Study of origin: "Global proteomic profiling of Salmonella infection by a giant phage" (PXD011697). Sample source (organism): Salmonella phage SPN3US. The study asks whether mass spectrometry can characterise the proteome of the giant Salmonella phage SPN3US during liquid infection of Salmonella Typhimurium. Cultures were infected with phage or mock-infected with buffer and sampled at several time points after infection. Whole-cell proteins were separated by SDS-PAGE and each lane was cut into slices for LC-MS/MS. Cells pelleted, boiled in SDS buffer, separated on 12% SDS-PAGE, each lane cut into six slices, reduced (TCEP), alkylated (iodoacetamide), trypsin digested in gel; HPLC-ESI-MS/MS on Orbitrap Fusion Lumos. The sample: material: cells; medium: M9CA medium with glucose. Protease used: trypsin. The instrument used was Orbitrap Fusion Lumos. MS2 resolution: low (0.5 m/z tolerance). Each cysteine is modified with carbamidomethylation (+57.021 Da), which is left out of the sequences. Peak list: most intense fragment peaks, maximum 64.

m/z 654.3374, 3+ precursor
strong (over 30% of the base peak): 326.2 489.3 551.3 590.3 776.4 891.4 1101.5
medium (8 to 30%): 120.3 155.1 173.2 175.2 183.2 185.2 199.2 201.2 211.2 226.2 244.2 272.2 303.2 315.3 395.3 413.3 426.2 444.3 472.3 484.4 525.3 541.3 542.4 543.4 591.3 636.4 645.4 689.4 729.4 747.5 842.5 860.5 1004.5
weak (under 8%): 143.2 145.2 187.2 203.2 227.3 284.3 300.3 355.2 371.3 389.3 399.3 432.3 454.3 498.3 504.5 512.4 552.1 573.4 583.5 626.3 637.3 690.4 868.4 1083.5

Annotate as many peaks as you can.
y5 = 590.3; y8 = 891.4; y10^2+ = 551.3; y4 = 489.3; y10 = 1101.5; y7 = 776.4; y2 = 303.2; b3-H2O = 226.2; b9 = 860.5; y6 = 689.4; b8 = 747.5; y10-H2O^2+ = 542.4; y9 = 1004.5; y1 = 175.2; y12^2+ = 636.4; b5 = 444.3; b9-H2O = 842.5; immonium F = 120.3; b6-H2O = 525.3; b4 = 315.3; b6^2+ = 272.2; y5 isotope = 591.3; b5-H2O = 426.2; b2 = 173.2; y4-NH3 = 472.3; b8-H2O = 729.4; b3 = 244.2; b2-H2O = 155.1; y3 = 432.3; y10-H2O = 1083.5; a2 = 145.2; y5-NH3 = 573.4

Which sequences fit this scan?
ATAAEVFGLPLDSVTGEQR - firm, 99%